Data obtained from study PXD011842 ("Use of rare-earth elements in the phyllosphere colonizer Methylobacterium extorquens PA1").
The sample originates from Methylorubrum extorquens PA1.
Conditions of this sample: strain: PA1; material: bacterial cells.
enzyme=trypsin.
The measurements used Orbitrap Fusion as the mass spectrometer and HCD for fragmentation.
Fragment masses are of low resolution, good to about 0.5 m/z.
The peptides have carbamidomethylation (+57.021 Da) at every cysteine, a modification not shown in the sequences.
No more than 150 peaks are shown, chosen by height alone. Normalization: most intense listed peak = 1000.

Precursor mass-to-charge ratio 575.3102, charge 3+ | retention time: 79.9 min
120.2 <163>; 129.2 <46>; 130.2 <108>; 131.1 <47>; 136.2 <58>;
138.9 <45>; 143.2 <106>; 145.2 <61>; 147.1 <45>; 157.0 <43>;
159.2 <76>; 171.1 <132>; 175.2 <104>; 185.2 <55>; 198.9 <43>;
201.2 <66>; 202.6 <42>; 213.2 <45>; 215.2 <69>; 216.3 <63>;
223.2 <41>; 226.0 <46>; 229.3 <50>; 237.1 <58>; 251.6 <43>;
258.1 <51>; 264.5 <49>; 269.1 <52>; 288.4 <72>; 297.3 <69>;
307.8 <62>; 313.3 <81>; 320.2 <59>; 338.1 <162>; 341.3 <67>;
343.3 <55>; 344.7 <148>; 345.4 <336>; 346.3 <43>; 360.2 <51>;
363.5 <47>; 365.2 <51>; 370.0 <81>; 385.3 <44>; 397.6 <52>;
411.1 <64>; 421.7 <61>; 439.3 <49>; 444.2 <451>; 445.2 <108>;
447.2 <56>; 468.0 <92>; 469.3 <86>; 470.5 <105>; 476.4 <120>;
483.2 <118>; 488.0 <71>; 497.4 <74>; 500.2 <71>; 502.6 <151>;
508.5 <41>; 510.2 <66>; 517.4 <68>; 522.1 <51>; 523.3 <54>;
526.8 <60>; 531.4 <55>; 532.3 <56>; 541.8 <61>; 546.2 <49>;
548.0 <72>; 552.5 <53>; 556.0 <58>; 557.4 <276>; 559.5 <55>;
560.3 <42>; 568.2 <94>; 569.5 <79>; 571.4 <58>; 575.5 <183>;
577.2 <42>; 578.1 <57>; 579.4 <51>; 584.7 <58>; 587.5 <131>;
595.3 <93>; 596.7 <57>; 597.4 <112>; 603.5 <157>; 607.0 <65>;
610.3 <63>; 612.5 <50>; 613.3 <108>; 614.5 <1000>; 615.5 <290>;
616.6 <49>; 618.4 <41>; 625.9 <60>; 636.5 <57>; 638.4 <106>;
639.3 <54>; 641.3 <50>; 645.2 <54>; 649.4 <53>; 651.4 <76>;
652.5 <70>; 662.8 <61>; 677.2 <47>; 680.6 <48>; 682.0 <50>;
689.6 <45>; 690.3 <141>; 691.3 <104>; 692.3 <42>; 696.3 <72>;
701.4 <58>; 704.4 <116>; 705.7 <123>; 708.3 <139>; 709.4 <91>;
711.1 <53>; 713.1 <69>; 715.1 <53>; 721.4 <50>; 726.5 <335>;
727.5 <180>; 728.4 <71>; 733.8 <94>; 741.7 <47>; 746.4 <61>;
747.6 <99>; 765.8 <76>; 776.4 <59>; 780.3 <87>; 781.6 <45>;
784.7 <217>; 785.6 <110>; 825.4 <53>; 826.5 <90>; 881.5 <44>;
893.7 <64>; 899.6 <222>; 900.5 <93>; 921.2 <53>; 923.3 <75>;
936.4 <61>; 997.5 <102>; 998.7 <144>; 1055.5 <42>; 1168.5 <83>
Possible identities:
* EHAMGSIVN(+0.98)GLGLVGLR [98%]
Mods: deamidation on N9 | Molecular formula: C74H126N22O23S | Error: +0.0 ppm | Species: Methylorubrum extorquens | Stretches of unproven order: E1-A3, G5-S6
Assignments: 175.2: y1+ | 288.4: y2+ | 338.1: b3+ | 345.4: y3+ | 444.2: y4+ | 445.2: y4+ M+1 | 469.3: b4+ | 557.4: y5+ | 595.3: b6-H2O+ | 597.4: y6-NH3+ | 613.3: b6+ | 614.5: y6+ | 615.5: y6+ M+1 | 690.3: b14++ | 708.3: b7-H2O+ | 726.5: b7+ | 784.7: y8+ | 785.6: y8+ M+1 | 825.4: b8+ | 899.6: y9+ | 900.5: y9+ M+1 | 997.5: b10+ | 998.7: y10+